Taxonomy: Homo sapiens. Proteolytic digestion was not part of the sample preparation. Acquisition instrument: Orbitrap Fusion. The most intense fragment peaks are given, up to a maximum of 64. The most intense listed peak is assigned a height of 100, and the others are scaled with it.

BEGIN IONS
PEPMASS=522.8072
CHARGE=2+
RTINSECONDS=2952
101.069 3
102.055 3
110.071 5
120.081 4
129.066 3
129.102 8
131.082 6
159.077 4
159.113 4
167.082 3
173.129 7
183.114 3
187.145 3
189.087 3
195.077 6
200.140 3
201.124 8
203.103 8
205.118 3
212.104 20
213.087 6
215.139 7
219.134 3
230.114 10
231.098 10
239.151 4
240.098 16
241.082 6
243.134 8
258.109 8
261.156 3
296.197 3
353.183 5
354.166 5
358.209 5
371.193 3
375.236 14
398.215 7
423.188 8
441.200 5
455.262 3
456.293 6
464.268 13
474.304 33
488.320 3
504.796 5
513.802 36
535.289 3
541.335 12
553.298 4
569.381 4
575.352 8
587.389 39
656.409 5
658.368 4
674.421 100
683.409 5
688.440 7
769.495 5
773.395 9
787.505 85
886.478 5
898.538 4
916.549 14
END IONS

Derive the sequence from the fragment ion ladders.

Taking the precursor at m/z 522.8072 with its charge of 2+, we get a neutral mass of 1043.600 Da.

y ions in order from the C-terminus, measured from water plus a proton (19.018):
y2 219.134: +200.116 = a gap (could be L/I + S, or T + V, in either order)
y3 375.236: +156.102 = R
y4 474.304: +99.068 = V
y5 587.389: +113.085 = L/I
y6 674.421: +87.032 = S
y7 787.505: +113.084 = L/I
y8 916.549: +129.044 = E
Between the last y ion and the whole peptide (MH+): 128.06 = Q

The b series goes from the N-terminus, and its starting value is a proton (1.007):
b2 258.109: +257.102 = a gap (could be A + W, or E + Q, in either order)
b3 371.193: +113.084 = L/I

That gives QELSLVR<gap 200.116>; these steps do not settle the rest. Any L could be I.

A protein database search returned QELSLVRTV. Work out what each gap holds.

200.116 Da is TV, whose residues add up to 200.116.
The peptide's calculated mass is 1043.598 Da.

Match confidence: 0.99
Assigned peaks: 674.421: y6, 787.505: y7, 587.389: y5, 513.802: p-H2O++, 474.304: y4, 240.098: b2-H2O, 375.236: y3, 916.549: y8, 464.268: b8++, 230.114: a2, 243.134: EL internal, 201.124: y2-H2O, 258.109: b2, 215.139: EL-CO internal, 241.082: b2-NH3, 456.293: y4-H2O, 656.409: y6-H2O, 441.200: b4-NH3, 769.495: y7-H2O, 353.183: b3-H2O, 358.209: y3-NH3, 354.166: b3-NH3, 569.381: y5-H2O, 898.538: y8-H2O, 553.298: b5-H2O, 219.134: y2, 371.193: b3, 455.262: b8-H2O++, 102.055: E immonium, 101.069: a1